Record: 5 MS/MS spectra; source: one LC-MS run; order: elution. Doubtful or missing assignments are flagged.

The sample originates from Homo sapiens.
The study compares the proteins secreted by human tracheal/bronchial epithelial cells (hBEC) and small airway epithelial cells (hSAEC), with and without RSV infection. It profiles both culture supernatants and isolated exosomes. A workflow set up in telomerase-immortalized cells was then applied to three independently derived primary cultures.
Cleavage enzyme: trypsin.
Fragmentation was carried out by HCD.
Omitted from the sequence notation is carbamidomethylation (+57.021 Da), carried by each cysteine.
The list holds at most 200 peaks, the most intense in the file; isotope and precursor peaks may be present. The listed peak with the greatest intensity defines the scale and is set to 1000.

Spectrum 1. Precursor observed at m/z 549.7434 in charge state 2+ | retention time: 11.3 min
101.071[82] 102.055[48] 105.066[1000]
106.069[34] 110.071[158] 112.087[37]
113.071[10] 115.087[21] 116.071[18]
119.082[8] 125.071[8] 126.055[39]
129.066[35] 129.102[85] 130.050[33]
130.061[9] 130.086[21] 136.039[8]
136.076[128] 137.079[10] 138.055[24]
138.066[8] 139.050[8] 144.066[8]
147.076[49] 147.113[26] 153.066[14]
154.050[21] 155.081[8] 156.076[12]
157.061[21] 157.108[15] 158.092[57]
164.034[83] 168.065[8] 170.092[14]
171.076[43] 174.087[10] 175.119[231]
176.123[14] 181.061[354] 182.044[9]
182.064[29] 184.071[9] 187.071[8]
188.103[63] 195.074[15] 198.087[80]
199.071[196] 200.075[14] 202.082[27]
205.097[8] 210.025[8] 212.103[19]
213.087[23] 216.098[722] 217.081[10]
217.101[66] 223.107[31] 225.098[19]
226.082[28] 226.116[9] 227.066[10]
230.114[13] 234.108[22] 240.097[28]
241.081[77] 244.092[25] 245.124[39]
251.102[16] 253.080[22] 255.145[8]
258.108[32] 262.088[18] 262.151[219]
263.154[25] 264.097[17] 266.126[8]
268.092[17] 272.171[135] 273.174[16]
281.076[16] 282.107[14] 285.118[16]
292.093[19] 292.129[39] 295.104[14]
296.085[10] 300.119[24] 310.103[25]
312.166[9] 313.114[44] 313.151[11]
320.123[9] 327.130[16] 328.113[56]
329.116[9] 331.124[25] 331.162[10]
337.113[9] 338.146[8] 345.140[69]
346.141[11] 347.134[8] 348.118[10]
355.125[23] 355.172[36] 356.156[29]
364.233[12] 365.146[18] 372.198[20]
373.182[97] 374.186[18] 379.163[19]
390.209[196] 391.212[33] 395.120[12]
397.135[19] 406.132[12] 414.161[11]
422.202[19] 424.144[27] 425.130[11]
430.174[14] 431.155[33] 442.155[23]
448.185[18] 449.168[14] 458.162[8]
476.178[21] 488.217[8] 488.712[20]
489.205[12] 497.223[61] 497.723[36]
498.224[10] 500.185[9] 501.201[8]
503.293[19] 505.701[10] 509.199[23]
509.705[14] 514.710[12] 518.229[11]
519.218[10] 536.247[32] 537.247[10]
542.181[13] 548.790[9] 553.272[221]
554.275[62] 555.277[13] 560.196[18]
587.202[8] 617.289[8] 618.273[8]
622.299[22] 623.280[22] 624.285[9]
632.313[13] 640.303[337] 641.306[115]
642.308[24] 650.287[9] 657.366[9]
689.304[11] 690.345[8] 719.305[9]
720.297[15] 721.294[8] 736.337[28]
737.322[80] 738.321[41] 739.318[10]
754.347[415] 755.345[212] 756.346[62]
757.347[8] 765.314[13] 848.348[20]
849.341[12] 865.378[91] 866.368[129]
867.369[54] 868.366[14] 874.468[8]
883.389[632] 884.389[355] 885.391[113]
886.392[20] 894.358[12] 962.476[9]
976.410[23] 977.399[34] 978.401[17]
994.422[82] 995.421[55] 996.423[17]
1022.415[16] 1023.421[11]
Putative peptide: SQENSYQSR (0.99)
Precursor mass error: -1.4 ppm
Fragment ions: y1 175.119, y2 262.151, y3 390.209, y4 553.272, y5 640.303, y6 754.347, y7 883.389, b2 216.098, b3 345.140, y1-18 157.108, y1-17 158.092, y2-17 245.124, y3-18 372.198, y3-17 373.182, y4-17 536.247, y5-18 622.299, y5-17 623.280, y6-18 736.337, y6-17 737.322, y7-18 865.378, y7-17 866.368, y8-17 994.422, y8-18^2 497.223, b2-18 198.087, b2-17 199.071, b3-18 327.130, b3-17 328.113, b4-17 442.155, a2 188.103, int. NS-28 174.087, int. NS-18 184.071, int. NS 202.082, int. SY-28 223.107, int. EN-18 226.082, int. QE-28 230.114, int. QE-18 240.097, int. EN 244.092, int. SY 251.102, int. QE 258.108, int. YQ 292.129, int. ENS-18 313.114, int. ENS 331.124, int. NSY-18 347.134, int. NSY 365.146, int. SYQ 379.163, immonium Q 101.071, immonium E 102.055, immonium R-17 112.087, immonium Y 136.076, immonium Y isotope 137.079, y1 isotope 176.123, b2-17 isotope 200.075, b2 isotope 217.101, y2 isotope 263.154, b3-17 isotope 329.116, b3 isotope 346.141, y3-17 isotope 374.186, y3 isotope 391.212, y8-18^2 isotope 497.723, y8-18^2 2nd isotope 498.224, y4-17 isotope 537.247, y4 isotope 554.275, y4 2nd isotope 555.277, y5-17 isotope 624.285, y5 isotope 641.306, y5 2nd isotope 642.308, y6-17 isotope 738.321, y6-17 2nd isotope 739.318, y6 isotope 755.345, y6 2nd isotope 756.346, y6 3rd isotope 757.347, y7-17 isotope 867.369, y7-17 2nd isotope 868.366, y7 isotope 884.389, y7 2nd isotope 885.391, y7 3rd isotope 886.392, y8-17 isotope 995.421, y8-17 2nd isotope 996.423

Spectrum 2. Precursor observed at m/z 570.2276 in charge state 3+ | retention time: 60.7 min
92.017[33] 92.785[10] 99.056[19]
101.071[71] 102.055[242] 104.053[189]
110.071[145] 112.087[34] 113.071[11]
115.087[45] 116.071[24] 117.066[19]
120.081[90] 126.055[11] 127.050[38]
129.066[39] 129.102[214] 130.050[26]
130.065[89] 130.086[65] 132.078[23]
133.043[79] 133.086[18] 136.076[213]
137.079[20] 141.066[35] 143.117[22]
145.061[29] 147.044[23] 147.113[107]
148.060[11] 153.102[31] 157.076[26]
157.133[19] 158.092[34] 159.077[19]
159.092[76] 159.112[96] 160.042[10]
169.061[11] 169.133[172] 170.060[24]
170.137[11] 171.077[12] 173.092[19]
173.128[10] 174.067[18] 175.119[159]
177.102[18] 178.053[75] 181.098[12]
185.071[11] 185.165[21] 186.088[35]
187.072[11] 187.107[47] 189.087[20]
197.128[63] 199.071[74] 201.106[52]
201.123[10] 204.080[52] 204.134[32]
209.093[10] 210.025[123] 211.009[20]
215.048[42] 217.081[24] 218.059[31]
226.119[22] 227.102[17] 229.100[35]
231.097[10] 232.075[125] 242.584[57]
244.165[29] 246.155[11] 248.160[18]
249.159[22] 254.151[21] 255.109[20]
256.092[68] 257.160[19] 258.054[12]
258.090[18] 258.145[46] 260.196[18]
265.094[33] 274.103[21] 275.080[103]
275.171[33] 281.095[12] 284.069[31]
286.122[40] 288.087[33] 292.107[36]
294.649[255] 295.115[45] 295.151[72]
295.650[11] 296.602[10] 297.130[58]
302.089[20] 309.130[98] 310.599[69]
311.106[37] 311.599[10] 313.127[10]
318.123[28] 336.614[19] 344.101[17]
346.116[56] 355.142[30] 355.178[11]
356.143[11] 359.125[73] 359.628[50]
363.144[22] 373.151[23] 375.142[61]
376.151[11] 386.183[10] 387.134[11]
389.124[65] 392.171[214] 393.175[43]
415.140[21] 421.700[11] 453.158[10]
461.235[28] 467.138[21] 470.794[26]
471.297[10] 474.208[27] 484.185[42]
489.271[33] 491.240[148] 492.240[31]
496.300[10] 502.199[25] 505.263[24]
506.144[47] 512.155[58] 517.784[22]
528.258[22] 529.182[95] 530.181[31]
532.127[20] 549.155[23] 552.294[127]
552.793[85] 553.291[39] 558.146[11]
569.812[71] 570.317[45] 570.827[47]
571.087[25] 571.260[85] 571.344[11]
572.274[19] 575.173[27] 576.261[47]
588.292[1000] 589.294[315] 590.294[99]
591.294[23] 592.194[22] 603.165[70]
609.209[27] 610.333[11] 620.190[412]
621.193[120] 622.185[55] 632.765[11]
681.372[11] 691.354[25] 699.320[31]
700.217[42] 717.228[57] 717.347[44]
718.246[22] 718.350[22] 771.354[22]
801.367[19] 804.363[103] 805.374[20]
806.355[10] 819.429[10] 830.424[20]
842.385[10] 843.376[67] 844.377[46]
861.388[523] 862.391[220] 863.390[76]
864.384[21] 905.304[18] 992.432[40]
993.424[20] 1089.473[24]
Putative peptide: ACNCNPMGSEPVGCR (0.99)
Precursor mass error: +1.4 ppm
Fragment ions: y1 175.119, y3 392.171, y4 491.240, y5 588.292, y5^2 294.649, y7 804.363, y8 861.388, y9 992.432, y10 1089.473, b2 232.075, b3 346.116, b4 506.144, b5 620.190, b8 905.304, y1-17 158.092, y3-17 375.142, y4-17 474.208, y6-18 699.320, y8-18 843.376, b5-17 603.165, b6-17 700.217, a2 204.080, a3 318.123, a5 592.194, int. GS-28 117.066, int. GS-18 127.050, int. GS 145.061, int. PV-28 169.133, int. SE-28 189.087, int. PV 197.128, int. SE-18 199.071, int. PM-28 201.106, int. EP-18 209.093, int. SE 217.081, int. GC 218.059, int. EP 227.102, int. PM 229.100, int. PVG 254.151, int. GSE-18 256.092, int. GSE 274.103, int. CN 275.080, int. PMG 286.122, int. PMGS 373.151, int. NCN 389.124, int. PMGSE 502.199, int. CNCN 549.155, immonium E 102.055, immonium M 104.053, immonium R-17 112.087, immonium C(cam) 133.043, int. PV-28 isotope 170.137, y5^2 isotope 295.151, y5^2 2nd isotope 295.650, y3 isotope 393.175, y4 isotope 492.240, y5 isotope 589.294, y5 2nd isotope 590.294, y5 3rd isotope 591.294, b5 isotope 621.193, y8-18 isotope 844.377, y8 isotope 862.391, y8 2nd isotope 863.390

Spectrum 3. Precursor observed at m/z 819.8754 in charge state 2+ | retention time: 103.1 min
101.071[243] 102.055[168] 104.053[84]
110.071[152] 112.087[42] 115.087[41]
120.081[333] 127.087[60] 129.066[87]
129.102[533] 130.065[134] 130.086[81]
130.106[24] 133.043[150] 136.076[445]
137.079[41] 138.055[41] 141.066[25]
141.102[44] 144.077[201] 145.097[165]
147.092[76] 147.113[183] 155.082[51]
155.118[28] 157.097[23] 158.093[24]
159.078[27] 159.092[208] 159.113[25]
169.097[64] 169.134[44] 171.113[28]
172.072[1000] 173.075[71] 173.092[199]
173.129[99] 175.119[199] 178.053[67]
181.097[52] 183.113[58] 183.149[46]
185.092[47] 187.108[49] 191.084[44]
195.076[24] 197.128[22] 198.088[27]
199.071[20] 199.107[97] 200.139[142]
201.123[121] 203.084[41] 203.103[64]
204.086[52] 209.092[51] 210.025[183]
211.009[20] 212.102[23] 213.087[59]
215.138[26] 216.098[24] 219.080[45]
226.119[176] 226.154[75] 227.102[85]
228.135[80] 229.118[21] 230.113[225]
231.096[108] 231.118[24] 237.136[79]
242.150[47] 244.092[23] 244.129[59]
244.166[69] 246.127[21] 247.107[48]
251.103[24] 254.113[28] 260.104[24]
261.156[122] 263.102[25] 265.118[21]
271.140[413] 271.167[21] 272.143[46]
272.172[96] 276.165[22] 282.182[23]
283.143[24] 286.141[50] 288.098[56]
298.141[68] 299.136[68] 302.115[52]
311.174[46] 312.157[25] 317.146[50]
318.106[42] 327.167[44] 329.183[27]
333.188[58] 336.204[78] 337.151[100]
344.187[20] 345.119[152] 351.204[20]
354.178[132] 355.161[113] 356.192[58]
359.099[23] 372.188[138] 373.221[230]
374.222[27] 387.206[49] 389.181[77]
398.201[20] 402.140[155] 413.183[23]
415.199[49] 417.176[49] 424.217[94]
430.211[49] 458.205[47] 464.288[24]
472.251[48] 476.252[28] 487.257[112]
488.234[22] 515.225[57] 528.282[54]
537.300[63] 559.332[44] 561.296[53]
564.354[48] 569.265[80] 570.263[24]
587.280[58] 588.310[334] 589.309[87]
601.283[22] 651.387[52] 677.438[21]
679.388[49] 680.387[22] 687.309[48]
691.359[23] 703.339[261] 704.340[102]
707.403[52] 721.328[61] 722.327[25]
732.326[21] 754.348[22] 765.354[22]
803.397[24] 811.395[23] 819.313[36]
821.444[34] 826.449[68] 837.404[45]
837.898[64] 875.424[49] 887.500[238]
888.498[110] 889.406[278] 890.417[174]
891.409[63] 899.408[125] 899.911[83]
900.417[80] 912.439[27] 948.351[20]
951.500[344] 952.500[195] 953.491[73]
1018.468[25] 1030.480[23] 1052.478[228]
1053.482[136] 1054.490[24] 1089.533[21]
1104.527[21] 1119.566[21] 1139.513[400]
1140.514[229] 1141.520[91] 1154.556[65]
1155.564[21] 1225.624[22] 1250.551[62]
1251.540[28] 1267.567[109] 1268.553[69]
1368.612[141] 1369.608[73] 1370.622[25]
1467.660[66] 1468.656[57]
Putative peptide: (carb)-QVTQSYWDTNPTR (0.99)
Precursor mass error: -4.4 ppm
Fragment ions: y1 175.119, y2 276.165, y3 373.221, y4 487.257, y5 588.310, y6 703.339, y7 889.406, y8 1052.478, y9 1139.513, y10 1267.567, y11 1368.612, b1 172.072, b2 271.140, b3 372.188, b5 587.280, y1-17 158.093, y3-17 356.192, y10-17 1250.551, b2-17 254.113, b3-18 354.178, b3-17 355.161, b5-18 569.265, b6-18 732.326, a1 144.077, a3 344.187, int. TQS-18 299.136, int. VTQ-18 311.174, int. TQS 317.146, int. VTQ 329.183, immonium Q 101.071, immonium R-17 112.087, immonium Y 136.076, immonium W 159.092, immonium Y isotope 137.079, b1 isotope 173.075, b2 isotope 272.143, y3 isotope 374.222, b5-18 isotope 570.263, y5 isotope 589.309, y6 isotope 704.340, y7 isotope 890.417, y8 isotope 1053.482, y8 2nd isotope 1054.490, y9 isotope 1140.514, y9 2nd isotope 1141.520, y11 isotope 1369.608, y11 2nd isotope 1370.622

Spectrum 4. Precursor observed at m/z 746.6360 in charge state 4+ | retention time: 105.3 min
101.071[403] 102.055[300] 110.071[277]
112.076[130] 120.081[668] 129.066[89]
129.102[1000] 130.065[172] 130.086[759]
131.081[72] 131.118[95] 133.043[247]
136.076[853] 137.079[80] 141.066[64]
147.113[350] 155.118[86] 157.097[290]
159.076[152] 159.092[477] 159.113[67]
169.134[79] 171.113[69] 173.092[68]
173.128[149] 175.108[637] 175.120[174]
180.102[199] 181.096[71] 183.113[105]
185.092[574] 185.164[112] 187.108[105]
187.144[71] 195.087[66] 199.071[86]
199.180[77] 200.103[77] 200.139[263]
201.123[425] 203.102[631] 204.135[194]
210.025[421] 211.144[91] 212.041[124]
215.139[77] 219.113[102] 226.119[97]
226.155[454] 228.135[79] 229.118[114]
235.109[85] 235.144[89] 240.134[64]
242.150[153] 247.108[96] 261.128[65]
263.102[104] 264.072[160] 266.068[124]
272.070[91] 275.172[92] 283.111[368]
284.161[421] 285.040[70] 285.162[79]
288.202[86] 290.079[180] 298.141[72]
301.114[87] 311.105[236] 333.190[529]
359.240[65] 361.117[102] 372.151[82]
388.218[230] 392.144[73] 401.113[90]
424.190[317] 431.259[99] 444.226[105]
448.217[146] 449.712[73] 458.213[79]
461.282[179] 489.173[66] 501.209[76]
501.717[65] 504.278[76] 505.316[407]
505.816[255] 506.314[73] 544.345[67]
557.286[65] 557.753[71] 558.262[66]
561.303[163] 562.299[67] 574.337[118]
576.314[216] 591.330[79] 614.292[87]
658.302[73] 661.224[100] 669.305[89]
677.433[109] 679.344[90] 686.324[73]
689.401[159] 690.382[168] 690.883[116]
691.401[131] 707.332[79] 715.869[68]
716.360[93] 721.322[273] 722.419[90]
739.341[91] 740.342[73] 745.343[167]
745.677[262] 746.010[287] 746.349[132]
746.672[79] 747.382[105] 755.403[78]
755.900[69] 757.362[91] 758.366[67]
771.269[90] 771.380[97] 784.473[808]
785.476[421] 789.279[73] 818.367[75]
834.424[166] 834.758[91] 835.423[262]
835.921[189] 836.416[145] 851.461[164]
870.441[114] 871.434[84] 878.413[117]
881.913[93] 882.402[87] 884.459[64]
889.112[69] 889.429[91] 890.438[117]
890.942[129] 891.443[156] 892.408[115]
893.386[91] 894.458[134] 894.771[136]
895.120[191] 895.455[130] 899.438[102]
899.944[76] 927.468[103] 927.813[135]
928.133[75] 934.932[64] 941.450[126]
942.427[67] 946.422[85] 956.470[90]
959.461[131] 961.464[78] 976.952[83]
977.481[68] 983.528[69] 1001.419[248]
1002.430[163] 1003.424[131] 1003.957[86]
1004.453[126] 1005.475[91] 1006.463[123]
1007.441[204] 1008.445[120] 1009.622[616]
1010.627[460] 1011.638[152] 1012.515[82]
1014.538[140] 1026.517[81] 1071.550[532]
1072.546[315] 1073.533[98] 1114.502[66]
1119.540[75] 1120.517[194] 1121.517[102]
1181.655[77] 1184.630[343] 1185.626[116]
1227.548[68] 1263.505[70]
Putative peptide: TTVYQGHTALLQCEAQGDPKPLIQWK with an M+1 precursor (0.90)
Fragment ions: y1 147.113, y2 333.190, y4 574.337, y6 784.473, y8 1009.622, y8^2 505.316, y10 1181.655, y10^2 591.330, y13^2 755.403, y14^2 835.423, y14^3 557.286, y23^3 894.458, y24^3 927.468, b2 203.102, b9 959.461, y1-18 129.102, y1-17 130.086, y3-17 444.226, y15-18^2 890.438, b2-18 185.092, b3-18 284.161, b9-18 941.450, b9-17 942.427, a2 175.108, int. QGD 301.114, int. CEA 361.117, int. AQGD 372.151, int. VYQG 448.217, int. PKPLIQ 677.433, immonium Q 101.071, immonium E 102.055, immonium H 110.071, immonium C(cam) 133.043, immonium Y 136.076, immonium W 159.092, immonium Y isotope 137.079, b3-18 isotope 285.162, y8^2 isotope 505.816, y8^2 2nd isotope 506.314, y13^2 isotope 755.900, y6 isotope 785.476, y14^2 isotope 835.921, y14^2 2nd isotope 836.416, y15-18^2 isotope 890.942, y15-18^2 2nd isotope 891.443, y8 isotope 1010.627, y8 2nd isotope 1011.638

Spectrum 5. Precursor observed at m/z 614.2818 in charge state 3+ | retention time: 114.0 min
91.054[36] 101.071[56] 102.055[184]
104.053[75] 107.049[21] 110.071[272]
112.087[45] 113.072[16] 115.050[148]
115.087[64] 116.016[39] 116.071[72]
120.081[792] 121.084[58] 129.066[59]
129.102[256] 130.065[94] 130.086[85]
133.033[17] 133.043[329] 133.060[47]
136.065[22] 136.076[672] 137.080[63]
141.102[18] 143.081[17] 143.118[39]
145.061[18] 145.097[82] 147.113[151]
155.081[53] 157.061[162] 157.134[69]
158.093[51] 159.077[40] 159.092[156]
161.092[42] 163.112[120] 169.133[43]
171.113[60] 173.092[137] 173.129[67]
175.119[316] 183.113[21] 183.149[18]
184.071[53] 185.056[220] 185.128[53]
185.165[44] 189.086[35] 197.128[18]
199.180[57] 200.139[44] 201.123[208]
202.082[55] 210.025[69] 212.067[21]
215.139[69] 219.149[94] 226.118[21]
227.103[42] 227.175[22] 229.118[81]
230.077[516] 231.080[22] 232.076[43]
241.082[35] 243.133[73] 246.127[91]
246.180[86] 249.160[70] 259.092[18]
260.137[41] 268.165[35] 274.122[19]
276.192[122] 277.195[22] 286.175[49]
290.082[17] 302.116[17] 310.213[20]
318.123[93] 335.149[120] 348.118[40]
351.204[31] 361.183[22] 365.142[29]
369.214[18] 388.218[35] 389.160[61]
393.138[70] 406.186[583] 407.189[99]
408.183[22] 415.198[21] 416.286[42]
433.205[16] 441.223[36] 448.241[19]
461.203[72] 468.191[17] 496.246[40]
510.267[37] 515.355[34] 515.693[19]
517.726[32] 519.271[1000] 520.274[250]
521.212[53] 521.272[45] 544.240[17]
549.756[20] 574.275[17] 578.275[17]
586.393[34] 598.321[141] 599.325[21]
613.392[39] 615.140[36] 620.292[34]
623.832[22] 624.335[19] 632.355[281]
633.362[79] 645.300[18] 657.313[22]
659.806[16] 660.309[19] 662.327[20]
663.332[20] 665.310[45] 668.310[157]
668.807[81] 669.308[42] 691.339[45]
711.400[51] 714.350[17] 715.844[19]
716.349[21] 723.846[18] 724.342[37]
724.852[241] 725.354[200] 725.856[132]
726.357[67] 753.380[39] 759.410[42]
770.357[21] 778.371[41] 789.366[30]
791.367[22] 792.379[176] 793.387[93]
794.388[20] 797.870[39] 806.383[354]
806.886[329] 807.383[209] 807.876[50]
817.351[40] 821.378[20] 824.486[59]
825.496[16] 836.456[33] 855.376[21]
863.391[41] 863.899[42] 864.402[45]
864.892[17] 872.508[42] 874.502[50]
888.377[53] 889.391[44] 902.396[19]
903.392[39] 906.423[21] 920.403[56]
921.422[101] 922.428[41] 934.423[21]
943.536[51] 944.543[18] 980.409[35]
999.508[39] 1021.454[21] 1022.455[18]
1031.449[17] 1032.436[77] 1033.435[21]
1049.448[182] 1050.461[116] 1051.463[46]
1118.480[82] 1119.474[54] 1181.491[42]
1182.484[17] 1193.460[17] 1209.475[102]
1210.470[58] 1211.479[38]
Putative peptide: N(deam)NYLREEECILACR (0.50) / NN(deam)YLREEECILACR (0.50)
The site of the modification is ambiguous.
Fragment ions (best match): y1 175.119, y2 335.149, y3 406.186, y4 519.271, y4^2 260.137, y5 632.355, y6 792.379, y7 921.422, y10^2 668.310, y11^2 724.852, y12^2 806.383, y13^2 863.391, b2 230.077, b3 393.138, b5 662.327, b6 791.367, b7 920.403, b8 1049.448, b9 1209.475, y1-17 158.093, y2-17 318.123, y3-17 389.160, y10-17^2 659.806, y11-18^2 715.844, y11-17^2 716.349, y12-17^2 797.870, b2-18 212.067, b5-17 645.300, b7-18 902.396, b7-17 903.392, b8-18 1031.449, b8-17 1032.436, a2 202.082, a3 365.142, a8 1021.454, a9 1181.491, int. LA-28 157.134, int. LA 185.128, int. IL-28 199.180, int. IL 227.175, int. AC 232.076, int. EE-18 241.082, int. CI-28 246.127, int. EE 259.092, int. CI 274.122, int. EC 290.082, immonium E 102.055, immonium R-17 112.087, immonium C(cam) 133.043, immonium Y 136.076, immonium Y isotope 137.080, b2 isotope 231.080, y3 isotope 407.189, y4 isotope 520.274, y4 2nd isotope 521.272, y5 isotope 633.362, y10-17^2 isotope 660.309, y10^2 isotope 668.807, y10^2 2nd isotope 669.308, y11^2 isotope 725.354, y11^2 2nd isotope 725.856, y11^2 3rd isotope 726.357, y6 isotope 793.387, y6 2nd isotope 794.388, y12^2 isotope 806.886, y12^2 2nd isotope 807.383, y13^2 isotope 863.899, y13^2 2nd isotope 864.402, y7 isotope 922.428, a8 isotope 1022.455, b8-17 isotope 1033.435, a9 isotope 1182.484, b9 isotope 1210.470, b9 2nd isotope 1211.479